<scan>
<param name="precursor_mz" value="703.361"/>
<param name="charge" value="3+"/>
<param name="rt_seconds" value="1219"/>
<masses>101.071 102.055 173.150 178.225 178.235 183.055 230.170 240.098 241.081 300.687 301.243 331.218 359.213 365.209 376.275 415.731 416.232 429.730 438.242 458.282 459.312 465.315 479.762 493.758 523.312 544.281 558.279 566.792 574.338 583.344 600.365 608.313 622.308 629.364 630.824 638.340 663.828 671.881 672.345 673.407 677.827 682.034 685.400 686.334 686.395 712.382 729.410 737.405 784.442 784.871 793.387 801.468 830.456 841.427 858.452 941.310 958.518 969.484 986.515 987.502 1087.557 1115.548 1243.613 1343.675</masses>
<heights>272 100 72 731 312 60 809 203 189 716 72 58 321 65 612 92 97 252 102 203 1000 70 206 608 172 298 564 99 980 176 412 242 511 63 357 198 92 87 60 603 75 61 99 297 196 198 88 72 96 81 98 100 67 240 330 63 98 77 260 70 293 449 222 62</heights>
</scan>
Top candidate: (+229.16)-RVDEEQEQQVDM(+15.99)K(+229.16)
Confidence in the match: 0.99
Modified residues: a TMT 6/10/11-plex tag on the N-terminus, oxidation on M12 and a TMT 6/10/11-plex tag on K13
Formula: C81[13C]8H148N22[15N]2O32S
Calculated monoisotopic mass: 2107.0621 Da
Matched intensity: 70%
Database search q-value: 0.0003
Protein: Alpha-mannosidase (Man2a2, A0A0G2JWG1)
Taxon: Rattus norvegicus
Precursor neutral mass: 2107.061 Da
Interpreted peaks: 101.071 = imm(Q), 102.055 = imm(E), 230.170 = whole tag, 300.687 = b3^2, 365.209 = b4^2, 376.275 = y1, 429.730 = b5^2, 459.312 = y2-64, 493.758 = b6^2, 523.312 = y2, 558.279 = b7^2, 574.338 = y3-64, 583.344 = b3-17, 600.365 = b3, 622.308 = b8^2, 638.340 = y3, 673.407 = y4-64, 677.827 = b9-17^2, 682.034 = precursor-64^3, 686.334 = b9^2, 712.382 = b4-17, 729.410 = b4, 737.405 = y4, 784.871 = b11-17^2, 793.387 = b11^2, 801.468 = y5-64, 830.456 = a5, 841.427 = b5-17, 858.452 = b5, 958.518 = a6, 969.484 = b6-17, 986.515 = b6, 1087.557 = a7, 1115.548 = b7, 1243.613 = b8

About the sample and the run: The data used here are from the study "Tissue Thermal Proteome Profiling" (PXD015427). Species of origin: Rattus norvegicus. Thermal proteome profiling is applied to tissues from animals dosed with the histone deacetylase inhibitor panobinostat, and to whole blood, to map proteome-wide thermal stability and organ-specific target and off-target engagement. Samples heated across a temperature range are multiplexed with TMT10 labels, so each run holds several temperature points. Cleavage enzyme: trypsin. The measurements used Q Exactive as the mass spectrometer and HCD for fragmentation.